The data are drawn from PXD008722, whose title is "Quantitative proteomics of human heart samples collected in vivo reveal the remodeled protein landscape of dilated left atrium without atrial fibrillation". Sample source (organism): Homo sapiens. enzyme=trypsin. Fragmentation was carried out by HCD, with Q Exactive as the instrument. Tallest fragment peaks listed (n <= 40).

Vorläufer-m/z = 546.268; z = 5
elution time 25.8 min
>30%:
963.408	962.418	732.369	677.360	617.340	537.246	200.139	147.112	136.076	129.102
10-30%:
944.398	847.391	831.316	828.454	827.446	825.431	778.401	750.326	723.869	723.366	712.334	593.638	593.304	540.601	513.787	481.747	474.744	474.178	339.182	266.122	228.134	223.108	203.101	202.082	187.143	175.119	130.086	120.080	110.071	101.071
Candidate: NLTEQNSYSNIPHEGKHTPLYER, probable
Monoisotopic mass: 2726.3049 Da
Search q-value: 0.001
Residues the ladder does not order: N1-L2, T3-Y8, S9-I11, P12-H17, P19-E22
Annotation: y12 2+ = 732.369 | imm(Y) = 136.076 | a2 = 200.139 | y5 = 677.360 | b2 = 228.134 | y15 3+ M+1 = 593.638 | y12-H2O 2+ M+1 = 723.869 | y1 = 175.119 | y12-H2O 2+ = 723.366 | imm(H) = 110.071 | y15 3+ = 593.304 | y6 = 778.401 | imm(Q) = 101.071 | y5 2+ = 339.182